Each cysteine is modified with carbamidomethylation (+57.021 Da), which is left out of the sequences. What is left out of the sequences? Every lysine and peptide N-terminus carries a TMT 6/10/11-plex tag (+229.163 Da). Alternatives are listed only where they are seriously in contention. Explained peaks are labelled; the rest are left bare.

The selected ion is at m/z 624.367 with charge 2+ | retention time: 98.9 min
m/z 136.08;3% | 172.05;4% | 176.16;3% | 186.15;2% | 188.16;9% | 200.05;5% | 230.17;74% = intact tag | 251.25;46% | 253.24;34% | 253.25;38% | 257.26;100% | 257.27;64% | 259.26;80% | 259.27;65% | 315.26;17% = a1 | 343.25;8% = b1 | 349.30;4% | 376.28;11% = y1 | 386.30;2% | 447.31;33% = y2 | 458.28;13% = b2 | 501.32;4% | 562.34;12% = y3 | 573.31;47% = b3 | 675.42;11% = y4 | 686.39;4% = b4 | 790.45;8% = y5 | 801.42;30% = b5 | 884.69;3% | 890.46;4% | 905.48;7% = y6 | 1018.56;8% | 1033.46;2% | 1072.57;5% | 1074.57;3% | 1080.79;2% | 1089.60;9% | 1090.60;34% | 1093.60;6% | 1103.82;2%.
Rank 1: IDDIDAK
Match confidence: 98%
Could also be: -
PTMs: only the fixed ones | Theoretical neutral mass: 1246.7175 Da | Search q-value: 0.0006 | Precursor neutral mass: 1246.719 Da | Order taken from the database: none

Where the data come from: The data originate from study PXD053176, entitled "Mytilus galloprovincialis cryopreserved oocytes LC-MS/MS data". In terms of species, the sample is from Mytilus galloprovincialis. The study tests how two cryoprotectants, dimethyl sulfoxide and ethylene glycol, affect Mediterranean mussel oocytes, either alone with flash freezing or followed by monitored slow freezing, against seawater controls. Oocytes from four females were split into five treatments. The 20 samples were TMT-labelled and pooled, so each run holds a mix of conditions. Experimental condition: material: oocytes; multiplexed conditions: seawater control, DMSO 1.5 M, ethylene glycol 1.5 M, each cryoprotectant with flash freezing or monitored slow freezing; fraction: 2. Digested with trypsin. Instrument used: LTQ Orbitrap Elite.